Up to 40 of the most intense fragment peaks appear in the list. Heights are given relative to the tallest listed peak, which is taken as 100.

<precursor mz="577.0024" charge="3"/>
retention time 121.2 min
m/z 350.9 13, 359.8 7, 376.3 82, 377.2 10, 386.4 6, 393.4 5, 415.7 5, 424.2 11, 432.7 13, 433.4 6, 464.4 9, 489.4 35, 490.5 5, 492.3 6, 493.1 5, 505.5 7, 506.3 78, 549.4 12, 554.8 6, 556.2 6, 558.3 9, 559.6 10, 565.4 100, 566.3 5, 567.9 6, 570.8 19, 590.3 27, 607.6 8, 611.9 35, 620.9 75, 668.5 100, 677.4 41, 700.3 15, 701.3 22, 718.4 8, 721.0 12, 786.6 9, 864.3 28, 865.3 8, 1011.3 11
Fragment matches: {"376.3": "y1", "489.4": "y2", "590.3": "y3", "718.4": "y4", "359.8": "y4++", "433.4": "y5++", "701.3": "b4", "864.3": "b5", "432.7": "b5++", "1011.3": "b6", "506.3": "b6++", "620.9": "b8++", "677.4": "b9++", "700.3": "y4-H2O", "611.9": "b8-H2O++", "668.5": "b9-H2O++", "377.2": "y1 iso1", "490.5": "y2 iso1"}
Hits:
* (+229.16)-ETLQYFQTLK(+229.16) [confident]
Modified residues: a TMT 6/10/11-plex tag on the N-terminus and a TMT 6/10/11-plex tag on K10; Formula: C75[13C]8H131N15[15N]2O22; Calculated monoisotopic mass: 1727.9864 Da; Error: -0.6 ppm; Protein match: Geranylgeranyl transferase type-2 subunit alpha (RABGGTA, Q92696); Position in protein: 403-412; Protein's organism: Homo sapiens; Measured neutral mass: 1727.985 Da; Stretches of unproven order: E1-Q4

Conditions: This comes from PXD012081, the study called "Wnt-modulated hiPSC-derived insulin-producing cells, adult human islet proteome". The biological source of the sample is Homo sapiens. Sample conditions: run type: fraction series; material: hiPSC-derived pancreatic endocrine cells and adult pancreatic islets (mixed in TMT pool); extract: basic pH reversed-phase peptide fraction. The peptides come from proteins digested with trypsin. Note that the data were acquired on Orbitrap Fusion with CID fragmentation. Low-resolution MS/MS; allow 0.5 m/z on fragment masses.